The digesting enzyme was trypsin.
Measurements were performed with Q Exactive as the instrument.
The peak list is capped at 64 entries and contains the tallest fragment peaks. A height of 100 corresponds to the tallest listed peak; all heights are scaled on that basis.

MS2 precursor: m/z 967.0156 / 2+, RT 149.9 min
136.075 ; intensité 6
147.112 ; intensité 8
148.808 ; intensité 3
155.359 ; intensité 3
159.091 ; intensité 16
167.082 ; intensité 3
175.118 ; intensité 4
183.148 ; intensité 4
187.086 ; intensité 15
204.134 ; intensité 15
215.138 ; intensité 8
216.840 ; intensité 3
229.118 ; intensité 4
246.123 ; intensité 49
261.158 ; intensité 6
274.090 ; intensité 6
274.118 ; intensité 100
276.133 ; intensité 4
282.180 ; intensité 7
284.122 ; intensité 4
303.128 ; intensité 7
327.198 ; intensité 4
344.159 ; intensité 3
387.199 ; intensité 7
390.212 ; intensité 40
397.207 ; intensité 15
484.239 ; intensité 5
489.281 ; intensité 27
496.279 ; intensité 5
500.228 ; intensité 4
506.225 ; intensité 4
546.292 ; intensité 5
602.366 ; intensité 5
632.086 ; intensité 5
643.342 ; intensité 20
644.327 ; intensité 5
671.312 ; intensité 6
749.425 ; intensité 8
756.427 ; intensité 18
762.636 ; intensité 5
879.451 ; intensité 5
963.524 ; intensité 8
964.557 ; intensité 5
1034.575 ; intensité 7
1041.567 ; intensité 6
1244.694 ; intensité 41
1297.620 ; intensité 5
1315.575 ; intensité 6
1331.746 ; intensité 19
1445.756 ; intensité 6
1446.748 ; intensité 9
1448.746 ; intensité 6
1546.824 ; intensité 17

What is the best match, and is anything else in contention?
SWITNSPIADVFIVWGK
Match confidence: confident

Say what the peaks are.
y1	147.112
imm(W)	159.091
y2	204.134
internal IT	215.138
a2	246.123
internal FI	261.158
b2	274.118
internal PIA	282.180
internal TNS	303.128
b3	387.199
y3	390.212
internal PIAD	397.207
y4	489.281
internal PIADV	496.279
y5	602.366
internal PIADVF	643.342
b6-18	671.312
y6	749.425
y8	963.524
y9	1034.575
y11	1244.694
y12	1331.746
y13	1445.756
y13 isotope	1446.748
y14	1546.824